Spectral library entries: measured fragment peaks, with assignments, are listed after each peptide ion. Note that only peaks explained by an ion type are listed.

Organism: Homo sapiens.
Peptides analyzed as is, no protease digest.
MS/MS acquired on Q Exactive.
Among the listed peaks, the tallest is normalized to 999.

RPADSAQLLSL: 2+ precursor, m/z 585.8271
    Masse 132.102 Int. 104 [y(1)]
    Masse 169.096 Int. 15 [internal PA]
    Masse 199.180 Int. 13 [internal LL-28]
    Masse 201.123 Int. 77 [y(2)-18]
    Masse 219.134 Int. 319 [y(2)]
    Masse 227.176 Int. 10 [internal LL]
    Masse 290.646 Int. 11 [b(6)-18^2+]
    Masse 299.653 Int. 16 [b(6)^2+]
    Masse 314.206 Int. 38 [y(3)-18]
    Masse 332.216 Int. 16 [y(3)]
    Masse 440.226 Int. 31 [b(4)]
    Masse 511.271 Int. 14 [b(10)-18^2+]
    Masse 520.281 Int. 29 [b(10)^2+]
    Masse 527.257 Int. 17 [b(5)]
    Masse 598.292 Int. 78 [b(6)]
    Masse 698.356 Int. 19 [a(7)]
    Masse 726.352 Int. 810 [b(7)]
    Masse 811.442 Int. 175 [a(8)]
    Masse 822.408 Int. 21 [b(8)-17]
    Masse 839.438 Int. 999 [b(8)]
    Masse 924.521 Int. 166 [a(9)]
    Masse 934.516 Int. 24 [b(9)-18]
    Masse 952.522 Int. 508 [b(9)]
    Masse 1021.548 Int. 42 [b(10)-18]
    Masse 1039.559 Int. 47 [b(10)]
ID confidence: very high

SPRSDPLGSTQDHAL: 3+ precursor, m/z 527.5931
    Masse 132.102 Int. 18 [y(1)]
    Masse 183.149 Int. 26 [internal PL-28]
    Masse 209.103 Int. 15 [internal HA]
    Masse 211.144 Int. 16 [internal PL]
    Masse 253.093 Int. 22 [internal DH]
    Masse 324.130 Int. 16 [internal DHA]
    Masse 340.198 Int. 90 [y(3)]
    Masse 455.225 Int. 80 [y(4)]
    Masse 456.222 Int. 31 [internal PRSD]
    Masse 525.242 Int. 99 [b(5)-18]
    Masse 543.252 Int. 721 [b(5)]
    Masse 565.272 Int. 37 [y(5)-18]
    Masse 566.255 Int. 45 [y(5)-17]
    Masse 583.282 Int. 94 [y(5)]
    Masse 640.305 Int. 999 [b(6)]
    Masse 666.323 Int. 58 [y(6)-18]
    Masse 684.330 Int. 170 [y(6)]
    Masse 725.394 Int. 322 [a(7)]
    Masse 753.388 Int. 224 [b(7)]
    Masse 771.359 Int. 129 [y(7)]
    Masse 828.384 Int. 643 [y(8)]
    Masse 879.435 Int. 45 [b(9)-18]
    Masse 897.438 Int. 23 [b(9)]
    Masse 941.464 Int. 18 [y(9)]
ID confidence: very high

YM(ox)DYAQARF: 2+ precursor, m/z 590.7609
    Masse 120.079 Int. 54 [imm(F)]
    Masse 136.076 Int. 389 [imm(Y)]
    Masse 247.107 Int. 79 [b(2)-64]
    Masse 263.070 Int. 43 [internal M(ox)D]
    Masse 279.097 Int. 16 [internal DY]
    Masse 311.105 Int. 88 [b(2)]
    Masse 322.188 Int. 34 [y(2)]
    Masse 362.136 Int. 52 [b(3)-64]
    Masse 363.168 Int. 22 [internal YAQ]
    Masse 393.225 Int. 64 [y(3)]
    Masse 426.132 Int. 113 [b(3)]
    Masse 477.228 Int. 24 [y(8)-64^2+]
    Masse 509.224 Int. 16 [y(8)^2+]
    Masse 521.282 Int. 93 [y(4)]
    Masse 755.385 Int. 371 [y(6)]
    Masse 870.410 Int. 999 [y(7)]
    Masse 953.447 Int. 104 [y(8)-64]
    Masse 1017.446 Int. 93 [y(8)]
ID confidence: very high

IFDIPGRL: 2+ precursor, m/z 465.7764
    Masse 132.102 Int. 82 [y(1)]
    Masse 233.165 Int. 350 [a(2)]
    Masse 235.108 Int. 25 [internal FD-28]
    Masse 261.160 Int. 103 [b(2)]
    Masse 263.102 Int. 50 [internal FD]
    Masse 376.187 Int. 272 [b(3)]
    Masse 425.251 Int. 133 [y(4)-17]
    Masse 442.277 Int. 816 [y(4)]
    Masse 555.362 Int. 605 [y(5)]
    Masse 670.388 Int. 999 [y(6)]
    Masse 817.459 Int. 594 [y(7)]
ID confidence: very high